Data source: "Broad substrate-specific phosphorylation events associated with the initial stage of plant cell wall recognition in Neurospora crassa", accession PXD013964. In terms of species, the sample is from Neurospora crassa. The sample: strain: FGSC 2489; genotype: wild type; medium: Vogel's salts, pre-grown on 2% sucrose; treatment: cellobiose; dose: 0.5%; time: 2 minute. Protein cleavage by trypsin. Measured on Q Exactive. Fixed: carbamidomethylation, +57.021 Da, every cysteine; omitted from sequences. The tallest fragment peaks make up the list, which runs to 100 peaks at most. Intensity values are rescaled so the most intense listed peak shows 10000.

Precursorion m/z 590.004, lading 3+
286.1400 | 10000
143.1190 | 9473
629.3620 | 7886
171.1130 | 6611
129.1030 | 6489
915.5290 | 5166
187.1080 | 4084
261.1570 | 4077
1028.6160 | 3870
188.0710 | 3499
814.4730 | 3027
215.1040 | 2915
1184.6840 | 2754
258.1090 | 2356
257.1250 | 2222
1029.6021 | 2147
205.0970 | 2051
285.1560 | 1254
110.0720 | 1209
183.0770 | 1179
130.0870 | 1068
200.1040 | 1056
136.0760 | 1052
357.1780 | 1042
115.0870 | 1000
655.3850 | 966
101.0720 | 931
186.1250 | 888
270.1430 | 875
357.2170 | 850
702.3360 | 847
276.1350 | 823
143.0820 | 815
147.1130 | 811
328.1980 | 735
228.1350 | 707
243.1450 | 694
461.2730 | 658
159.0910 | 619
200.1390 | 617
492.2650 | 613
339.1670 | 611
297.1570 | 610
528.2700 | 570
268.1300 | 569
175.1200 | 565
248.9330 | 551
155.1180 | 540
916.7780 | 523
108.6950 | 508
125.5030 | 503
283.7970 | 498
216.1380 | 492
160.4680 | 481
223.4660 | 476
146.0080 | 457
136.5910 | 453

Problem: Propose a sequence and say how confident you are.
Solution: VADVAQGVITGKPATVNK
Conf.: 99%

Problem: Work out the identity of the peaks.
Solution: 286.14 b3, 143.12 a2, 629.36 y6, 171.11 b2, 129.10 y1-H2O, 915.53 y9, 187.11 DV-CO internal, 261.16 y2, 1028.62 y10, 814.47 y8, 215.10 DV internal, 257.13 AQG internal, 285.16 QGV internal, 130.09 y1-NH3, 200.10 AQ internal, 357.18 ADVA internal, 101.07 Imm-Q, 186.13 GK internal, 270.14 PAT internal, 147.11 y1, 243.15 y2-H2O, 461.27 y4, 268.13 b3-H2O

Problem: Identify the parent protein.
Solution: Protein bli-3 (bli-3, Q01358), residues 176 to 193.

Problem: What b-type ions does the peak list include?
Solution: b2 and b3.